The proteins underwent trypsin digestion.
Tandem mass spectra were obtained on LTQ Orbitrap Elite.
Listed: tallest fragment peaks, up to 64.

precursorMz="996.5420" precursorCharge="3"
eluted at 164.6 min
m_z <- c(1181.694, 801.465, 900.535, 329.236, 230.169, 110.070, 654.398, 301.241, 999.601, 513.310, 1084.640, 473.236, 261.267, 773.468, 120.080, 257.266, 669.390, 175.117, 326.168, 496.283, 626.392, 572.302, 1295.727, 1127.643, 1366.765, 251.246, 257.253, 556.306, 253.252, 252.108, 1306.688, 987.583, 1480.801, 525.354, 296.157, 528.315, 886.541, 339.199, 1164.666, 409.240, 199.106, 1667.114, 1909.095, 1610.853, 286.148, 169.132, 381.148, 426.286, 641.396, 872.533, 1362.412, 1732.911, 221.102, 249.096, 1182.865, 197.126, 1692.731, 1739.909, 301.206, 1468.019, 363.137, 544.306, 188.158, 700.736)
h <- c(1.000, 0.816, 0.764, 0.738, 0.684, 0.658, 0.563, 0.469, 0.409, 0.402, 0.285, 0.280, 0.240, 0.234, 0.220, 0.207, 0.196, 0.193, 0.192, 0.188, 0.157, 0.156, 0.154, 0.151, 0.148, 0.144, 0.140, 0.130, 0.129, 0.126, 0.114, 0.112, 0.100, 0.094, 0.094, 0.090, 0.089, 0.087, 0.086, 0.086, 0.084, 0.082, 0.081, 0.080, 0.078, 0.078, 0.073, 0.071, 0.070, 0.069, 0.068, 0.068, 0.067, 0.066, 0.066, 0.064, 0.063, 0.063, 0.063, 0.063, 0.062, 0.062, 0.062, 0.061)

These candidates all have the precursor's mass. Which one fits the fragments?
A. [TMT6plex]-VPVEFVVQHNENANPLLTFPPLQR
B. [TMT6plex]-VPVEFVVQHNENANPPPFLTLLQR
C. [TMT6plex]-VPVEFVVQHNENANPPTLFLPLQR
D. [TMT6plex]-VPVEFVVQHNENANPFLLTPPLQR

It's C: [TMT6plex]-VPVEFVVQHNENANPPTLFLPLQR. Match counts for b and y ions: 14 for A, 14 for B, 18 for C and 14 for D.

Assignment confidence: 0.99
Assignments:
y10: 1181.694
b5: 801.465
b6: 900.535
b1: 329.236
tag ion: 230.169
H immonium: 110.070
b4: 654.398
a1: 301.241
b7: 999.601
y4: 513.310
y9: 1084.640
int PVEF: 473.236
y6: 773.468
F immonium: 120.080
int PPTLFL: 669.390
y1: 175.117
int PVE: 326.168
y4-NH3: 496.283
y5: 626.392
int PVEFV: 572.302
y11: 1295.727
b8: 1127.643
y12: 1366.765
int PPTLF: 556.306
int HN: 252.108
y8: 987.583
y13: 1480.801
b3: 525.354
int PPT: 296.157
y7: 886.541
int PLQ: 339.199
y10-NH3: 1164.666
int PPTL: 409.240
int PT: 199.106
y2-NH3: 286.148
int PV-CO: 169.132
int HNE: 381.148
b2: 426.286
a6: 872.533
int PV: 197.126
int HNE-H2O: 363.137